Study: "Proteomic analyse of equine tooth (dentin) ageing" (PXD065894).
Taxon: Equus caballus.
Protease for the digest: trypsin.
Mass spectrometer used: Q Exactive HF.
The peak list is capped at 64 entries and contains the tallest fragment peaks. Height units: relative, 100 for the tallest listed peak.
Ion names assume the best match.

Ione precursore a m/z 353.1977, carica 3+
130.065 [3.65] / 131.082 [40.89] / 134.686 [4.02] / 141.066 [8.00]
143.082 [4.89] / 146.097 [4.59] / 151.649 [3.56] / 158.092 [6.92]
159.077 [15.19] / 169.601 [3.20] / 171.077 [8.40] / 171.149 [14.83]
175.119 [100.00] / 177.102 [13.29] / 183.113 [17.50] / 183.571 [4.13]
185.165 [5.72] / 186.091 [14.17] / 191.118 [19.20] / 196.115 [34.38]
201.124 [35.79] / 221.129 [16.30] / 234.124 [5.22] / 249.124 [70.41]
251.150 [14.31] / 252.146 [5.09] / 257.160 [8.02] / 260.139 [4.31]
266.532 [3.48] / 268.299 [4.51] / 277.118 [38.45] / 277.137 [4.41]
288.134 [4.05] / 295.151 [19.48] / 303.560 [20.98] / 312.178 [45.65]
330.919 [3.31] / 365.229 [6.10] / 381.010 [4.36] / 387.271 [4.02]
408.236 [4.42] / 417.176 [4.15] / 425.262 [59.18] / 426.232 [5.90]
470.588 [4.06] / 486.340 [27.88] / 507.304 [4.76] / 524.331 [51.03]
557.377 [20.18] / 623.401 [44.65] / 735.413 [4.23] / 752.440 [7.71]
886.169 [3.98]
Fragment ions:
y1 175.119
y2 312.178
y3 425.262
y4 524.331
y5 623.401
y6 752.440
b2 159.077
y1-NH3 158.092
y2-NH3 295.151
y3-NH3 408.236
y4-NH3 507.304
y6-NH3 735.413
b2-H2O 141.066
b3-H2O 288.134
b4-H2O 417.176
a2 131.082
int(TF-CO) 221.129
int(TF) 249.124
int(LH) 251.150
int(FE) 277.118
Sequences that fit:
1. GTFEVVLHR, 99%
Elemental formula: C48H76N14O13
Matched intensity: 63%
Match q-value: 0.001
Source protein: Inter-alpha-trypsin inhibitor heavy chain H1 (ITIH1, A0A9L0S1S1)
Residues: 792-800
Organism: Equus caballus
Measured neutral mass: 1056.571 Da
Residues whose order the peaks leave open: G1-T2